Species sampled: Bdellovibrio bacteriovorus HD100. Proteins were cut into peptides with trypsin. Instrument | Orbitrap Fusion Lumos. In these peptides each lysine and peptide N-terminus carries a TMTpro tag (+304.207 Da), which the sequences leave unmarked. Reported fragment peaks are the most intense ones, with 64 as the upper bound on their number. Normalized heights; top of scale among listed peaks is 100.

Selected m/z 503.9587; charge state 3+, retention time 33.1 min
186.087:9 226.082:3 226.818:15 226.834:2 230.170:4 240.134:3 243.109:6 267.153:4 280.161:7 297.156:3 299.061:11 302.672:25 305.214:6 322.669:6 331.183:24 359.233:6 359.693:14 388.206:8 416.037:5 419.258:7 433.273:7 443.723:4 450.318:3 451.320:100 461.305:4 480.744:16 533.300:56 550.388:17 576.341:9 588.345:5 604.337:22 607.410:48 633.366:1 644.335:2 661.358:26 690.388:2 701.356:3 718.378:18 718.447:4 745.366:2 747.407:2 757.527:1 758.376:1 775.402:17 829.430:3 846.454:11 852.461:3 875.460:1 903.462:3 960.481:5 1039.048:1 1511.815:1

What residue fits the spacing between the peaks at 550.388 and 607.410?
Observed difference: 57.022. Matching residue: glycine (G). Residue mass: 57.021.

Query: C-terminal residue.
K, that is, lysine.

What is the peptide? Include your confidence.
GGNAGGGQGVK
Match confidence: confident

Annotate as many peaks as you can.
- internal-NA, 186.087
- internal-GNA, 243.109
- intact tag, 305.214
- b2, 419.258
- y1, 451.320
- b3, 533.300
- y2, 550.388
- a4, 576.341
- b4, 604.337
- y3, 607.410
- a5, 633.366
- b5-NH3, 644.335
- b5, 661.358
- a6, 690.388
- b6-NH3, 701.356
- b6, 718.378
- y4-NH3, 718.447
- a7, 747.407
- b7-NH3, 758.376
- b7, 775.402
- a8, 875.460
- b8, 903.462
- b9, 960.481

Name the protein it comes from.
DUF1585 domain-containing protein (Bd2532, Q6MK78), residues 536 to 546.

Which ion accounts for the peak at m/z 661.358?
m/z 661.358 is identified as b5, representing the first 5 residues (GGNAG), charge 1+.